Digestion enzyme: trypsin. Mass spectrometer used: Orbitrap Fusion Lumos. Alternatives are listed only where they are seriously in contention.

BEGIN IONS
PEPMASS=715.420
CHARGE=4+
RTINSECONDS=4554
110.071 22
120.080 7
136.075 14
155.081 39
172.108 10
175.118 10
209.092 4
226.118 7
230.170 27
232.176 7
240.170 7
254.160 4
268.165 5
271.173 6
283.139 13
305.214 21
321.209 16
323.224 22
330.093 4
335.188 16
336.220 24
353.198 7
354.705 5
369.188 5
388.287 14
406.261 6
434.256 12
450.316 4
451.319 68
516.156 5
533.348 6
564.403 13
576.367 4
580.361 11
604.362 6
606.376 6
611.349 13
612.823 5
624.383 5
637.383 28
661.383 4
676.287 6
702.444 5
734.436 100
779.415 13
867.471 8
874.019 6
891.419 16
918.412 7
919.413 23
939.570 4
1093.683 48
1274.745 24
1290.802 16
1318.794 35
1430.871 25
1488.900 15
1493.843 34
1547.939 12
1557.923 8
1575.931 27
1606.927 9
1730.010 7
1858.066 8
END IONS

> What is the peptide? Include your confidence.
(tmtpro)-EGIGK(tmtpro)PGAIGSPGQPGIPGEK(tmtpro), secure

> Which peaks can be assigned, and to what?
m/z 734.436: y(4)
m/z 451.319: y(1)
m/z 1093.683: b(5)
m/z 155.081: int(PG)
m/z 1318.794: b(8)
m/z 637.383: y(3)
m/z 1575.931: b(11)
m/z 305.214: tag ion
m/z 1290.802: a(8)
m/z 1488.900: b(10)
m/z 283.139: int(PGQ)
m/z 434.256: b(1)
m/z 1547.939: a(11)
m/z 580.361: y(2)
m/z 1858.066: b(14)
m/z 1557.923: b(11)-H2O
m/z 1730.010: b(13)
m/z 226.118: int(QP)
m/z 604.362: b(3)
m/z 406.261: a(1)
m/z 268.165: int(PGI)
m/z 624.383: b(7)^2
m/z 576.367: a(3)
m/z 661.383: b(4)

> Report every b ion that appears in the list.
b1, b3, b4, b5, b7, b8, b10, b11, b13 and b14.

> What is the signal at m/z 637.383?
m/z 637.383 is identified as y(3), representing the last 3 residues (GEK), charge 1+.